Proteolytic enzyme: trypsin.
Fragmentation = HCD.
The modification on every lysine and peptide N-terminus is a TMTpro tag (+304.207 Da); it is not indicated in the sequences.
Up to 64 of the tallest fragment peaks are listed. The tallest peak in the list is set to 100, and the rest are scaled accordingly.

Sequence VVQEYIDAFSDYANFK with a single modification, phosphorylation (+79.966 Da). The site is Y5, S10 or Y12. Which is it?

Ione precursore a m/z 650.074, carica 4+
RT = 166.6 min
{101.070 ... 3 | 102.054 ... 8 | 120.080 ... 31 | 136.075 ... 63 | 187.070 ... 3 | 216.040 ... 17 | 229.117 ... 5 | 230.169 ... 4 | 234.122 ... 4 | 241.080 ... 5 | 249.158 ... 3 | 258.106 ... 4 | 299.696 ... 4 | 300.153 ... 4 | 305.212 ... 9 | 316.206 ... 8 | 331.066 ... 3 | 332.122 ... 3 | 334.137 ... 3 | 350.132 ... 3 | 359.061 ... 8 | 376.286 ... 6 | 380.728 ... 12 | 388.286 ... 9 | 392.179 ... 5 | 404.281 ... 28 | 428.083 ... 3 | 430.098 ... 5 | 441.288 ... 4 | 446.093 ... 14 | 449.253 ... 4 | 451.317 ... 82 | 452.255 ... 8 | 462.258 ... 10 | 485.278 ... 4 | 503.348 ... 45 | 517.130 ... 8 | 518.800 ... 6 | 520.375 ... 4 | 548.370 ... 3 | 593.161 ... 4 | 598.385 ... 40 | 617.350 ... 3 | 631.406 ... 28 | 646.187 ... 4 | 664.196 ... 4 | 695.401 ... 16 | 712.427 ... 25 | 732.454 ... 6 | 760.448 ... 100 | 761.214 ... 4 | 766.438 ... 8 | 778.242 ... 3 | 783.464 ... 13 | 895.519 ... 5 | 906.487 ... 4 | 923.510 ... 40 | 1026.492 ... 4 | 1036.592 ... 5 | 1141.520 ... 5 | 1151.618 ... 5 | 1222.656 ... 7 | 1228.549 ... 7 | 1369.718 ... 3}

Y12 is the site: VVQEYIDAFSDY[Phospho]ANFK. y5 at 1026.492 and y6 at 1141.520 can be matched with the modification on Y12, but not with it on S10. Checked against b5 at 923.510, b8 at 1222.656 and y7 at 1228.549: Y12 fits, no fit for Y5.

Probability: 95%
Peaks accounted for: Q immonium (101.070); E immonium (102.054); F immonium (120.080); Y immonium (136.075); int DA (187.070); Y(ph) immonium (216.040); int ID (229.117); int QE (258.106); y2 2+ (299.696); int IDA (300.153); cleaved tag (305.212); int DY[Phospho]-CO (331.066); int FSD-H2O (332.122); int DAF (334.137); int FSD (350.132); int DY[Phospho] (359.061); a1 (376.286); int YID (392.179); b1 (404.281); int SDY[Phospho]-H2O (428.083); int DY[Phospho]A (430.098); int SDY[Phospho] (446.093); y1 (451.317); b2 (503.348); int SDY[Phospho]A (517.130); int FSDY[Phospho] (593.161); y2 (598.385); b3 (631.406); y3-NH3 (695.401); y3 (712.427); a4 (732.454); b4 (760.448); y4-NH3 (766.438); y4 (783.464); a5 (895.519); b5-NH3 (906.487); b5 (923.510); y5 (1026.492); b6 (1036.592); y6 (1141.520); b7 (1151.618); b8 (1222.656); y7 (1228.549); b9 (1369.718)